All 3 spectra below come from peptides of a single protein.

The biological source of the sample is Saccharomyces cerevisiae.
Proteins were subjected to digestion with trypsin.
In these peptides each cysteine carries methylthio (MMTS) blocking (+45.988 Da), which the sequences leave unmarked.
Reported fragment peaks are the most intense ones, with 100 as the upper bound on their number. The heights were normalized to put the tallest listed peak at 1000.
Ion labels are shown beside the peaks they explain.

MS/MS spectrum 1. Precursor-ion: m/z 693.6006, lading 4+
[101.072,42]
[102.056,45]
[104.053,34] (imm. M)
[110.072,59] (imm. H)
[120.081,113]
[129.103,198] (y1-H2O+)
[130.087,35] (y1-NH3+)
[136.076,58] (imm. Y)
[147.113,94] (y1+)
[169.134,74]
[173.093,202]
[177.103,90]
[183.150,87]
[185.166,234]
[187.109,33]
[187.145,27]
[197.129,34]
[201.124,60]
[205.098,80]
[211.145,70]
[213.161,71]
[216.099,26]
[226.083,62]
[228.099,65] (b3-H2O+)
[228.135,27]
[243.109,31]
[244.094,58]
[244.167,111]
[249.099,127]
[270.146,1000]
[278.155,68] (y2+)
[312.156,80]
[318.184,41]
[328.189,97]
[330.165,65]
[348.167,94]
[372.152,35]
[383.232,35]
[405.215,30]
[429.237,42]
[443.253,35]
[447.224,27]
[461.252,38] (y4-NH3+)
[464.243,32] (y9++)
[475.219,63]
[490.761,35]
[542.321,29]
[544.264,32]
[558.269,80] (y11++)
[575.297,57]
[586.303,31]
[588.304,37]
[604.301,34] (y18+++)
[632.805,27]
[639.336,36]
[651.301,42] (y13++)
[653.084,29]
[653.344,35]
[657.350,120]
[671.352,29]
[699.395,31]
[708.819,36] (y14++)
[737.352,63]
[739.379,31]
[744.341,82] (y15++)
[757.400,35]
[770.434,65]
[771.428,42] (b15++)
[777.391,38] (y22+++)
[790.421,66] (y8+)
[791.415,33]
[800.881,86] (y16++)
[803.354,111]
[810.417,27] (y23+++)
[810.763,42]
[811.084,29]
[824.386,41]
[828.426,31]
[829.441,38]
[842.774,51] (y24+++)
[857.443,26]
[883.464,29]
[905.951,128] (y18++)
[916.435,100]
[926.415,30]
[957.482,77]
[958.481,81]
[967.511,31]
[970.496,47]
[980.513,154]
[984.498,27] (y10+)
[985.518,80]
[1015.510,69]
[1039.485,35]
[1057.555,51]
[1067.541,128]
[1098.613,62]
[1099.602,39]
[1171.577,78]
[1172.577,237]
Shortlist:
1) GSTPVDYLKPIIADADMGHGGPTTVMK (99%)

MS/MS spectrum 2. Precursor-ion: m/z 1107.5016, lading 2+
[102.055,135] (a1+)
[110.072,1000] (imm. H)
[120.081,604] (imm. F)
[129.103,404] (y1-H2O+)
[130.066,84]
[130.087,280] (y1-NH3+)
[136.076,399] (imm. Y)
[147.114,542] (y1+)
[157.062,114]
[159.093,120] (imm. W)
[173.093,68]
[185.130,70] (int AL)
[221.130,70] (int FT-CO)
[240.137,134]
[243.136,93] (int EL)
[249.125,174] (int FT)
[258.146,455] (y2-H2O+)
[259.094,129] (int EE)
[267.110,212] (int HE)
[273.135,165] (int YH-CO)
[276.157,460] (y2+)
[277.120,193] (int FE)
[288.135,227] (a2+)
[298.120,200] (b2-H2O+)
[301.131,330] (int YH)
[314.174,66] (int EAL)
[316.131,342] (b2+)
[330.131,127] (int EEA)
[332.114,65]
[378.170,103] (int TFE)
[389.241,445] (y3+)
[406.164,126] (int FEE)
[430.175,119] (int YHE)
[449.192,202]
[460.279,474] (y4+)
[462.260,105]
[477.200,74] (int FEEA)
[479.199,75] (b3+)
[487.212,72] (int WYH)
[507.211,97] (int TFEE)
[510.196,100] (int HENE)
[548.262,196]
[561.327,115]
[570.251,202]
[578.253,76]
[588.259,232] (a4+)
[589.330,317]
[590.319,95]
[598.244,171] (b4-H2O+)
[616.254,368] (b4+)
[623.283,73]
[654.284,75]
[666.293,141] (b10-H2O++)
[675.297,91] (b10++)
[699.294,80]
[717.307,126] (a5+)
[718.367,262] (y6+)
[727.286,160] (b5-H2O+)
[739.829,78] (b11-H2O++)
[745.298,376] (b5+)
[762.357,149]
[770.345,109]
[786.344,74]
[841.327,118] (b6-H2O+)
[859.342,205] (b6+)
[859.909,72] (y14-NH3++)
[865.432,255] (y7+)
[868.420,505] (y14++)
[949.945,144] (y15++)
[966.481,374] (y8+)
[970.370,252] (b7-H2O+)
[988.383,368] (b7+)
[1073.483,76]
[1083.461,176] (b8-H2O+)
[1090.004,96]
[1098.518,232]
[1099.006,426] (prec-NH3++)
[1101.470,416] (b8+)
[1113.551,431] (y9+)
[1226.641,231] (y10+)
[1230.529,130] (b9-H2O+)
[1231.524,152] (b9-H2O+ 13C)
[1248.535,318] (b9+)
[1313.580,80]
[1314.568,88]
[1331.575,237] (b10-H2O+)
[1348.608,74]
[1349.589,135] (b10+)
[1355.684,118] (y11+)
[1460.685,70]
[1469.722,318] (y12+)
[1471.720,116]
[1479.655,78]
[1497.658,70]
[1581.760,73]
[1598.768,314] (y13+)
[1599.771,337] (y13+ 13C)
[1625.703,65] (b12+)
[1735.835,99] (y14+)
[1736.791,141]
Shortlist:
1) EWYHENELFTFEEALEK (99%)

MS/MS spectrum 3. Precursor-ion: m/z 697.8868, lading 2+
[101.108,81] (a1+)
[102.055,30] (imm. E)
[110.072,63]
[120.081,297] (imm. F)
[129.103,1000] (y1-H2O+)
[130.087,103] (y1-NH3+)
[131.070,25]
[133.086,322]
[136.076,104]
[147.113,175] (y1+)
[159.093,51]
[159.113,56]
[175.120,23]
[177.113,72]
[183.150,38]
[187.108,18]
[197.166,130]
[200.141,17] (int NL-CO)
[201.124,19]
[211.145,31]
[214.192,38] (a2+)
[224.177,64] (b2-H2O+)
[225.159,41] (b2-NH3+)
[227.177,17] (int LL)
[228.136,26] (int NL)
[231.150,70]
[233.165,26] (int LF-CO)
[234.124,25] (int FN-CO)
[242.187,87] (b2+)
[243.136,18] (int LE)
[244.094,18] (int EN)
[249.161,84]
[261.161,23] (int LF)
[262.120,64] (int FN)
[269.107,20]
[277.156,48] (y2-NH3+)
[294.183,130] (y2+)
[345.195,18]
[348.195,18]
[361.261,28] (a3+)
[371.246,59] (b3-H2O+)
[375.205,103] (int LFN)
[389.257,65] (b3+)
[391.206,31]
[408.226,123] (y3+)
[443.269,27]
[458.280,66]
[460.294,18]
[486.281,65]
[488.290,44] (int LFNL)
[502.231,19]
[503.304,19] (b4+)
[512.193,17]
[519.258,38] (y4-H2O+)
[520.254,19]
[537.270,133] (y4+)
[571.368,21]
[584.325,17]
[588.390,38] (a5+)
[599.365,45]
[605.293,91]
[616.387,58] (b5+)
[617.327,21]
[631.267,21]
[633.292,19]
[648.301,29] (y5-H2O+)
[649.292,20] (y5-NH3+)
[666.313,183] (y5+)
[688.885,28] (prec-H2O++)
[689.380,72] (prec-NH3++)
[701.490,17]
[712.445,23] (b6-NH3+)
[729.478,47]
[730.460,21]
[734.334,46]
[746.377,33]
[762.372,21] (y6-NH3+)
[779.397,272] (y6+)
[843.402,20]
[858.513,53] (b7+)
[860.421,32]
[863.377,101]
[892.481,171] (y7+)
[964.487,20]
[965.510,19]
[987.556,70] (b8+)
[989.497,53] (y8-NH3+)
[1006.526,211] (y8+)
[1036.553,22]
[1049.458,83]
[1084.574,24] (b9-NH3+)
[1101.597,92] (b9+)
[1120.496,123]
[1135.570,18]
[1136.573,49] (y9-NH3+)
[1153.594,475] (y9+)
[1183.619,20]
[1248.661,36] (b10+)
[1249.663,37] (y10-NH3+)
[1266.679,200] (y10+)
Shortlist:
1) KLFNLLEENFK (99%)
Likely co-fragmented peptide: LYAWEEPMMAR/2 at m/z 698.82, with y1+ 175.120 | b3+ 348.195 | y5+ 605.293 | y6+ 734.334 | y7+ 863.377 | y8+ 1049.458 | y9+ 1120.496

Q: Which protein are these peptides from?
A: Mitochondrial 2-methylisocitrate lyase ICL2 (ICL2, Q12031).

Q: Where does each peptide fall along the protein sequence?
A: KLFNLLEENFK (93-103), GSTPVDYLKPIIADADMGHGGPTTVMK (187-213), EWYHENELFTFEEALEK (330-346).

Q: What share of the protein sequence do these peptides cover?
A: covered=55; length=575 residues; coverage=10%